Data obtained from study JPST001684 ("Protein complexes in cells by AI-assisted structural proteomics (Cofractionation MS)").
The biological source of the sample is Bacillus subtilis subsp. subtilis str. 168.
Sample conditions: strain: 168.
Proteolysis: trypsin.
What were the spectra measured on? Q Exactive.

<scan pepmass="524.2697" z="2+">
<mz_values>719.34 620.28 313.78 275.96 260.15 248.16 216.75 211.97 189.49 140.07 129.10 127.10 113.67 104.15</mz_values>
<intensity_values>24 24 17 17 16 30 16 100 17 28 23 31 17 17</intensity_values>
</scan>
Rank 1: QTVVDQETK (probable)
Modified residues: none
Chemical formula: C43H74N12O18
Monoisotopic mass: 1046.5244 Da
Precursor error: +0.4 ppm
Intensity explained: 27%
Backbone bonds with an ion: 3 of 8
Taxon: Bacillus subtilis
Identified fragments: [(248.16, "y(2)"), (719.34, "y(6)"), (620.28, "y(5)"), (129.10, "y(1)-H2O")]